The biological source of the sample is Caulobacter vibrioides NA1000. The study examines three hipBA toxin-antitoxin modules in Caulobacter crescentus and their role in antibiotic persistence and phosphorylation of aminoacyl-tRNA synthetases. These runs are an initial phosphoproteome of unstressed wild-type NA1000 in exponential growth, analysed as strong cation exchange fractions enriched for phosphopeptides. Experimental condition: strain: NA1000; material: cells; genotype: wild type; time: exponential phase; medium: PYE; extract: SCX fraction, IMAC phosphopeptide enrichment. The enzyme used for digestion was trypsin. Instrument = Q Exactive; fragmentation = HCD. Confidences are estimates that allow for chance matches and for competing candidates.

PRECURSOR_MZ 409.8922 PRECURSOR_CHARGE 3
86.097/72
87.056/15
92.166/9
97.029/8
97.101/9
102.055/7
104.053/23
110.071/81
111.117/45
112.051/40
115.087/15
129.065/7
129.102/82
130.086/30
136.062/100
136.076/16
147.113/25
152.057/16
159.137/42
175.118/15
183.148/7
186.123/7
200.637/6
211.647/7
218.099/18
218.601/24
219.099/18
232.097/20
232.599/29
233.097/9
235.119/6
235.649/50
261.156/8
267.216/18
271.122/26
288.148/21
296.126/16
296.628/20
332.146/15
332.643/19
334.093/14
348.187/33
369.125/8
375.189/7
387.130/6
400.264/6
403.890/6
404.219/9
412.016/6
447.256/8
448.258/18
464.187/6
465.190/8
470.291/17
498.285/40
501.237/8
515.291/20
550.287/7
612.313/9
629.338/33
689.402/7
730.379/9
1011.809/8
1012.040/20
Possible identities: {"MRPLTNDRPK": "99%"}
Molecular formula: C51H90N18O15S
Calculated monoisotopic mass: 1226.6554 Da
Precursor error: -0.5 ppm
Matched intensity: 37%
Cleavages seen: 6 of 9
Assignments: imm(L/I) 86.097 | imm(N) 87.056 | imm(M) 104.053 | y1-18 129.102 | y1-17 130.086 | y1 147.113 | y3^2 200.637 | b2-17 271.122 | b2 288.148 | b6-18^2 348.187 | y3 400.264 | parent-18^3 403.890 | parent-17^3 404.219 | a4 470.291 | b4 498.285 | y4 515.291 | y5-17 612.313 | y5 629.338 | y6 730.379